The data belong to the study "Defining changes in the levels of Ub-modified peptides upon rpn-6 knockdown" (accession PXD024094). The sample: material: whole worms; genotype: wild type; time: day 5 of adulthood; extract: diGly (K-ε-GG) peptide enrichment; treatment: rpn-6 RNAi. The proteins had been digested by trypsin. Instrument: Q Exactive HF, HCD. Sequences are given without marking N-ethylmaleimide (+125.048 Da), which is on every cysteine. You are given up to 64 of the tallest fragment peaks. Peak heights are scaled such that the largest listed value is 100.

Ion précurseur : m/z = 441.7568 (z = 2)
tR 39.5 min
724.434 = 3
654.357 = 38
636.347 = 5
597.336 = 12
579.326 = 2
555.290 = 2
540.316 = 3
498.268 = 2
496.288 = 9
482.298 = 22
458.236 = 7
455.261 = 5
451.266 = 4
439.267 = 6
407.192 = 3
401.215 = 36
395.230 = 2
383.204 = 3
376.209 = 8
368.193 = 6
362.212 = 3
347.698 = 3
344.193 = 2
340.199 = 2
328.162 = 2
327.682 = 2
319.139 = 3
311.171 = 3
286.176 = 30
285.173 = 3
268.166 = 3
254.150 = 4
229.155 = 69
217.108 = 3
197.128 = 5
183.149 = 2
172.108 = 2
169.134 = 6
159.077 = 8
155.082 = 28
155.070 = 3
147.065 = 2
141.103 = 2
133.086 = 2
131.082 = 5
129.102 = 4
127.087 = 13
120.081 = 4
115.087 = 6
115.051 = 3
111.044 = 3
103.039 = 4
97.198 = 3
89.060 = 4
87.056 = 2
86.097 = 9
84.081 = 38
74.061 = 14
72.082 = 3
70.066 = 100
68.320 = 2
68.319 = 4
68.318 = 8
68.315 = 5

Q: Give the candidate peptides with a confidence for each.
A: TGK(gg)PVGPL
How sure: very strong, 99%

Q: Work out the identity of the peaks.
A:
| m/z | ion |
|---|---|
| 70.07 | Imm-P |
| 72.08 | Imm-V |
| 74.06 | a1+ |
| 86.10 | Imm-L/I |
| 127.09 | internal-GP-CO |
| 131.08 | a2+ |
| 155.08 | internal-GP |
| 159.08 | b2+ |
| 169.13 | internal-PV-CO |
| 197.13 | internal-PV |
| 229.16 | y2+ |
| 254.15 | internal-PVG |
| 268.17 | y3-H2O+ |
| 286.18 | y3+ |
| 327.68 | b6++ |
| 340.20 | internal-K(gg)P |
| 376.21 | b7++ |
| 383.20 | b3-H2O+ |
| 401.22 | b3+ |
| 439.27 | internal-K(gg)PV |
| 482.30 | y5+ |
| 496.29 | internal-GK(gg)PV |
| 498.27 | b4+ |
| 579.33 | b5-H2O+ |
| 597.34 | b5+ |
| 636.35 | b6-H2O+ |
| 654.36 | b6+ |
| 724.43 | y6+ |

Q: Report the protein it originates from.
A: E3 ubiquitin-protein ligase wwp-1 (wwp-1, Q9N2Z7), residues 399 to 406.

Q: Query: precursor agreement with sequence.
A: The mass error is +2.2 ppm, as the calculated m/z is 441.7558.